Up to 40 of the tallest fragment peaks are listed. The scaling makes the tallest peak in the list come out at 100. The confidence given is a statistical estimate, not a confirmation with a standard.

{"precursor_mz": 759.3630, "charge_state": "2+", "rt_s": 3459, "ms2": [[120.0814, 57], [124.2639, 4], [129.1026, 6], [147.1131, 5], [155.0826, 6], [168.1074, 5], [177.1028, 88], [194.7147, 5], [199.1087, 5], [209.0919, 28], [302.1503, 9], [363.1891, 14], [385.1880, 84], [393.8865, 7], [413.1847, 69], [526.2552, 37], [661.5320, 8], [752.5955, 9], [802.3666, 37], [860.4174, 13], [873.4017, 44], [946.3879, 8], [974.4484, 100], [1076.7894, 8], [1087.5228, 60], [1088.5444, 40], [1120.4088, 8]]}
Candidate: EPGFLTAFEYSEK - almost certain, 99%
Chemical formula: C71H100N14O23
Calculated mass: 1516.7086 Da
Intensity explained: 54%
Residues whose order the peaks leave open: E1-L5, F8-E9, S11-E12
Ions assigned: 120.0814: immonium F; 129.1026: y1-H2O; 147.1131: y1; 155.0826: int. PG; 199.1087: a2; 209.0919: b2-H2O; 302.1503: int. PGF; 363.1891: y3; 413.1847: b4-H2O; 526.2552: y4; 802.3666: y6; 873.4017: y7; 974.4484: y8

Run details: The sample was obtained from Homo sapiens. The method of fragmentation was HCD.